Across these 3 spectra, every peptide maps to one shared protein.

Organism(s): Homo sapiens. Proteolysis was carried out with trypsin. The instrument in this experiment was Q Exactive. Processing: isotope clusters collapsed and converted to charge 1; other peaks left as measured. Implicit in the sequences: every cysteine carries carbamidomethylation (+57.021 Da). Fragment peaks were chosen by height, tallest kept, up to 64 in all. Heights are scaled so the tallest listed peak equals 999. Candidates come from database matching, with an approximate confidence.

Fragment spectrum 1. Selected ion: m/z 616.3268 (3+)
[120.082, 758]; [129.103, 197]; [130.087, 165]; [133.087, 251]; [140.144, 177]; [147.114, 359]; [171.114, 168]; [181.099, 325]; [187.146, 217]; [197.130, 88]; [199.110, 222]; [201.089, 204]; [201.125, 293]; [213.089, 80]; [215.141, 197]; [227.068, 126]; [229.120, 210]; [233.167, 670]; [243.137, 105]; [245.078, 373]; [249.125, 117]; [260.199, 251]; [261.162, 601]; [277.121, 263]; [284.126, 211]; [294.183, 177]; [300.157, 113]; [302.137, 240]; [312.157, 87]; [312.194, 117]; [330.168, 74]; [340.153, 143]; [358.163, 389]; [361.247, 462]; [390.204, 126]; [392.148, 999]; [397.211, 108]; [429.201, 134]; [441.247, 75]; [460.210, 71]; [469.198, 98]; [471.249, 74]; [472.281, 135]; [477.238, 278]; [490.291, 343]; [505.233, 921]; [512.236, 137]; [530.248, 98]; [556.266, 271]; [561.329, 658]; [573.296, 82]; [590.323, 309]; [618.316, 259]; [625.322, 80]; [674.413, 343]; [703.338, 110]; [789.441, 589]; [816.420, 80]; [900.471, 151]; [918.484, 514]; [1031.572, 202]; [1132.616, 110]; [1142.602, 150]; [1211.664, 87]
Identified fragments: 147.114 (y(1)); 260.199 (y(2)); 361.247 (y(3)); 490.291 (y(4)); 561.329 (y(5)); 674.413 (y(6)); 789.441 (y(7)); 918.484 (y(8)); 1031.572 (y(9)); 1132.616 (y(10)); 261.162 (b(2)); 390.204 (b(3)); 505.233 (b(4)); 618.316 (b(5)); 816.420 (b(7)); 129.103 (y(1)-H2O); 130.087 (y(1)-NH3); 472.281 (y(4)-H2O); 900.471 (y(8)-H2O); 1211.664 (y(11)-H2O); 233.167 (a(2)); 477.238 (a(4)); 590.323 (a(5)); 171.114 (int. PT-CO); 181.099 (int. PT-H2O); 187.146 (int. TL-CO); 197.130 (int. TL-H2O); 199.110 (int. PT); 201.089 (int. AE); 201.125 (int. DI-CO); 215.141 (int. TL); 227.068 (int. ED-H2O); 229.120 (int. DI); 243.137 (int. LE); 245.078 (int. ED); 249.125 (int. FE-CO); 277.121 (int. FE); 284.126 (int. AET-H2O); 294.183 (int. IPT-H2O); 300.157 (int. DLA); 302.137 (int. AET); 312.194 (int. IPT); 340.153 (int. EDI-H2O); 358.163 (int. EDI); 392.148 (int. FED); 429.201 (int. EDLA); 471.249 (int. LEDL); 556.266 (int. PTLED); 120.082 (F immonium)
Ranking: {"IFEDIPTLEDLAETLK": 0.99}

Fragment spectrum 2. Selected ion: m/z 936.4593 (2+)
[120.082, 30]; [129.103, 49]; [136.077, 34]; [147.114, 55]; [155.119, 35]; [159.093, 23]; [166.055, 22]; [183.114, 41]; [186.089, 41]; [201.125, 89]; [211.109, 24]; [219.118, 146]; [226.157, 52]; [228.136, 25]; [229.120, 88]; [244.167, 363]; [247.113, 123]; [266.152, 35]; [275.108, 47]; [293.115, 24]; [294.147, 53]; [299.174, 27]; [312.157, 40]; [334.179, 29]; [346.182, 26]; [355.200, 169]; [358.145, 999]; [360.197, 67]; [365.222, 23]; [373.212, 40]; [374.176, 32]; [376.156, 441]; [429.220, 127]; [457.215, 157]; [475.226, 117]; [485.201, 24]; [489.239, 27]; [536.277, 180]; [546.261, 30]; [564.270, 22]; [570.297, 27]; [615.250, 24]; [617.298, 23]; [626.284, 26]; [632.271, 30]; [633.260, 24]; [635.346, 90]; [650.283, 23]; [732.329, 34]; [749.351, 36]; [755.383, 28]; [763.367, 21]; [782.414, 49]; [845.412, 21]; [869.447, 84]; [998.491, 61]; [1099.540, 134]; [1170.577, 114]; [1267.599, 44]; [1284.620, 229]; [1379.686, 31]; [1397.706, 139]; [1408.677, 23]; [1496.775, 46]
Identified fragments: 147.114 (y(1)); 244.167 (y(2)); 373.212 (y(3)); 536.277 (y(4)); 635.346 (y(5)); 782.414 (y(6)); 869.447 (y(7)); 998.491 (y(8)); 1099.540 (y(9)); 1170.577 (y(10)); 1284.620 (y(11)); 1397.706 (y(12)); 1496.775 (y(13)); 229.120 (b(2)); 376.156 (b(3)); 475.226 (b(4)); 129.103 (y(1)-H2O); 226.157 (y(2)-H2O); 355.200 (y(3)-H2O); 1267.599 (y(11)-NH3); 1379.686 (y(12)-H2O); 211.109 (b(2)-H2O); 312.157 (b(3)-CH4SO); 358.145 (b(3)-H2O); 457.215 (b(4)-H2O); 570.297 (b(5)-H2O); 755.383 (b(7)-H2O); 201.125 (a(2)); 186.089 (int. NA); 219.118 (int. VM[Oxidation]-CO); 228.136 (int. LN); 247.113 (int. VM[Oxidation]); 293.115 (int. YE); 299.174 (int. LNA); 334.179 (int. SFV); 346.182 (int. VM[Oxidation]V); 360.197 (int. M[Oxidation]VL); 489.239 (int. VYEP); 120.082 (F immonium); 136.077 (Y immonium)
Ranking: {"EVM[Oxidation]VLNATESFVYEPK": 0.99}

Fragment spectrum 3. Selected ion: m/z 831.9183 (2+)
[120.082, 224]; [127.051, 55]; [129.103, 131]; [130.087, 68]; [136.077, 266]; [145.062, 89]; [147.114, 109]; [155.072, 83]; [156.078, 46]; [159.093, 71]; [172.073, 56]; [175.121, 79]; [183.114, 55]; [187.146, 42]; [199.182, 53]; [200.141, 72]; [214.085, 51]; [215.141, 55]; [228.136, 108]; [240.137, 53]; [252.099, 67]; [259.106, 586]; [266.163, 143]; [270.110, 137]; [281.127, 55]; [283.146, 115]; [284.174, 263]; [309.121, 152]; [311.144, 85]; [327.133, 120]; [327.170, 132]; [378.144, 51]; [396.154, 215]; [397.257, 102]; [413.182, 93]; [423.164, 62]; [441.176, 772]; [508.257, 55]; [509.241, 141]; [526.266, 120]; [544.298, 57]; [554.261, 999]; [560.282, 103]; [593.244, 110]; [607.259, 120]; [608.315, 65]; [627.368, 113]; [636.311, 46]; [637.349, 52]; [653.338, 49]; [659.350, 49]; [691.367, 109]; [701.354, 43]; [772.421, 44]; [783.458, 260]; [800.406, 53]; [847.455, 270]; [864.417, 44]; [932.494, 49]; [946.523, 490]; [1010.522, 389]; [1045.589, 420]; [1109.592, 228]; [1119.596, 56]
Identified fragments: 147.114 (y(1)); 284.174 (y(2)); 397.257 (y(3)); 544.298 (y(4)); 691.367 (y(5)); 847.455 (y(7)); 1010.522 (y(8)); 1109.592 (y(9)); 270.110 (b(3)); 327.133 (b(4)); 441.176 (b(5)); 554.261 (b(6)); 653.338 (b(7)); 129.103 (y(1)-H2O); 130.087 (y(1)-NH3); 266.163 (y(2)-H2O); 627.368 (y(5)-CH4SO); 783.458 (y(7)-CH4SO); 946.523 (y(8)-CH4SO); 1045.589 (y(9)-CH4SO); 252.099 (b(3)-H2O); 309.121 (b(4)-H2O); 423.164 (b(5)-H2O); 636.311 (b(7)-NH3); 413.182 (a(5)); 526.266 (a(6)); 127.051 (int. SG-H2O); 145.062 (int. SG); 172.073 (int. GN); 200.141 (int. NI-CO); 228.136 (int. NI); 259.106 (int. SGN); 120.082 (F immonium); 136.077 (Y immonium)
Ranking: {"[Gln->pyro-Glu]-QASGNIVYGVFM[Oxidation]LHK": 0.99}

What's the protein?
Gamma-interferon-inducible protein 16 (IFI16, Q16666).

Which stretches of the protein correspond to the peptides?
IFEDIPTLEDLAETLK (68-83), QASGNIVYGVFMLHK (310-324), EVMVLNATESFVYEPK (579-594).

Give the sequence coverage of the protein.
A total of 47 of 785 residues (6%).